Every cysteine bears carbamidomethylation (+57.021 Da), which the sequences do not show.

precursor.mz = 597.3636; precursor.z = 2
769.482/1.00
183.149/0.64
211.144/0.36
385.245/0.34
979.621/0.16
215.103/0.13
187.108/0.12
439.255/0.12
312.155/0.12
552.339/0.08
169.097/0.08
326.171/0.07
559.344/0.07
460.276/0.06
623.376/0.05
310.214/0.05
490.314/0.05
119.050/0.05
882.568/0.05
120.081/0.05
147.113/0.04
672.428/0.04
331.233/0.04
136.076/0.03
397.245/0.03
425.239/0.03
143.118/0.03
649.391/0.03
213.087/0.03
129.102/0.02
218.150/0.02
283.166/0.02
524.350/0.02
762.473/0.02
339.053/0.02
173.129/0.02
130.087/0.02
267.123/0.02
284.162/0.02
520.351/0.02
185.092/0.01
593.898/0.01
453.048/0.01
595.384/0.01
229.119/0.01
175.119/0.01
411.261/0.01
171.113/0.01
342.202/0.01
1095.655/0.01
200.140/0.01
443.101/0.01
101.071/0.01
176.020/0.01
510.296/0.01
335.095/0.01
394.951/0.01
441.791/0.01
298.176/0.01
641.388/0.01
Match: VDPLPLVEIAK
Assignment confidence: very strong, 99%
Formula: C56H96N12O16
Calculated monoisotopic mass: 1192.7067 Da
Mass error: +5.0 ppm
Share of listed intensity explained: 88%
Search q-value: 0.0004
Observed mass: 1192.713 Da
Order not fixed by the main ion series: V1-D2
Ions assigned: 129.102 is y1-H2O+; 130.087 is y1-NH3+; 147.113 is y1+; 183.149 is int. PL-CO; 185.092 is int. DP-CO; 187.108 is a2+; 200.140 is y2-H2O+; 211.144 is int. PL; 213.087 is int. DP; 215.103 is b2+; 218.150 is y2+; 229.119 is int. VE; 284.162 is a3+; 310.214 is int. PLV; 312.155 is b3+; 326.171 is int. DPL; 331.233 is y3+; 342.202 is int. LVE; 385.245 is y7++; 397.245 is a4+; 425.239 is b4+; 439.255 is int. PLVE; 441.791 is y8++; 460.276 is y4+; 490.314 is y9++; 520.351 is int. PLPLV; 552.339 is int. PLVEI; 559.344 is y5+; 623.376 is int. PLVEIA; 649.391 is int. PLPLVE; 672.428 is y6+; 769.482 is y7+; 882.568 is y8+; 979.621 is y9+

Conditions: The study covers Homo sapiens and Burkholderia thailandensis. The sample: extract: total lysate (input); fraction: gel band 10. The protease here was trypsin. The instrument in this experiment was Q Exactive.